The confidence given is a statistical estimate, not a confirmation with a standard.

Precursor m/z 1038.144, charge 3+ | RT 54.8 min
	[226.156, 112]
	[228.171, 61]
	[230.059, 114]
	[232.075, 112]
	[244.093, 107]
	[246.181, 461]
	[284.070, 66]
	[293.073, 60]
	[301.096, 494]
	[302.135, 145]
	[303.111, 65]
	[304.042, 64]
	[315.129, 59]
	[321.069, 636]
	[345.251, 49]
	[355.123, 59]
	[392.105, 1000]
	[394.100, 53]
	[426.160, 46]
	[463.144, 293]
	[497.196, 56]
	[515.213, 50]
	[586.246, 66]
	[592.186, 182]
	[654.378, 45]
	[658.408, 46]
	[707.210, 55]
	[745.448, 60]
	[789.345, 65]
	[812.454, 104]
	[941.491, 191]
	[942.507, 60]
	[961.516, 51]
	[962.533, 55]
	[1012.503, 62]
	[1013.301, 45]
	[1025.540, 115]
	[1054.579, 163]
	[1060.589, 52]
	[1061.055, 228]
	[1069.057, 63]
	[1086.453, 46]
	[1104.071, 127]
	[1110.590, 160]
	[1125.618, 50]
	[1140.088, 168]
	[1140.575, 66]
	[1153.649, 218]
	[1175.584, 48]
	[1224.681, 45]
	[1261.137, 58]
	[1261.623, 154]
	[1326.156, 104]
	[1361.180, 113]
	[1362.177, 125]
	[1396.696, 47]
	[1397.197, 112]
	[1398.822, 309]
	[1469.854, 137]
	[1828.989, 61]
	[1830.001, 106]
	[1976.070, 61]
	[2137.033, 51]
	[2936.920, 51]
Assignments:
b3	392.105
b2	321.069
y2	246.181
y13	1398.822
b4	463.144
b5	592.186
y14	1469.854
y20++	1104.071
y25++	1361.180
int(PK)	226.156
y26++ M+1	1397.197
int(C[Carbamidomethyl]A)	232.075
int(DQ)	244.093
y17 M+1	1830.001
int(C[Carbamidomethyl]AA)	303.111
y2-H2O	228.171
y18	1976.070
y17	1828.989
a2	293.073
y7	745.448
int(DQA)	315.129
y23++	1261.137
b6	707.210
y10	1060.589
y9	961.516
y3	345.251
y26++	1396.696
y6	658.408
Possible identities: {"C[Carbamidomethyl]C[Carbamidomethyl]AAEDQAAC[Carbamidomethyl]FTEEAPKLVSESAELVKV": "99%"}
Formula: C130H210N34O48S3; Calculated mass: 3111.4199 Da; Bond coverage: 16 of 27; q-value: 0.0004; Observed mass: 3111.410 Da; Residues whose order the peaks leave open: Q7-A8, A9-C10, T12-E14, P16-L18, S20-E21, A23-L25, K27-V28

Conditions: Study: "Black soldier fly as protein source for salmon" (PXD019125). The sample analysed here came from Salmo salar. Conditions of this sample: material: skin mucus; time: 7 weeks of feeding. Protease used: trypsin. Instrument and fragmentation method: Q Exactive, HCD.